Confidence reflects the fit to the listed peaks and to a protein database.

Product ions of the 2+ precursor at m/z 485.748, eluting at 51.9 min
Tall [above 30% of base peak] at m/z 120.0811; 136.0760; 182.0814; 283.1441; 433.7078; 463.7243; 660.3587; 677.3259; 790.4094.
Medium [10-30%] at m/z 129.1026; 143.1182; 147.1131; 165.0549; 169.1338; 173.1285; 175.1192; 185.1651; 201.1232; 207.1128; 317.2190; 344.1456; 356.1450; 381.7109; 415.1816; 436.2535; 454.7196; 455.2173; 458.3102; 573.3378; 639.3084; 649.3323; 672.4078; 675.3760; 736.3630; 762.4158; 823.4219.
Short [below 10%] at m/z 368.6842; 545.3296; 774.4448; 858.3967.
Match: FYN[Deamidated]IDAVK (90%)
Modifications: deamidation on N3
Bonds covered: 5 of 7
Observed mass: 969.481 Da
Residues the ladder does not order: I4-D5, A6-V7
Identified fragments:
  120.08 F immonium
  129.10 y1-H2O
  136.08 Y immonium
  147.11 y1
  283.14 a2
  317.22 y3
  344.15 N[Deamidated]ID internal
  415.18 N[Deamidated]IDA internal
  545.33 y5
  660.36 y6
  823.42 y7

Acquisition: The origin of the sample is Moorella thermoacetica ATCC 39073. Sample details: strain: ATCC 39073. The proteins underwent trypsin digestion. Acquired on Orbitrap Fusion Lumos with HCD.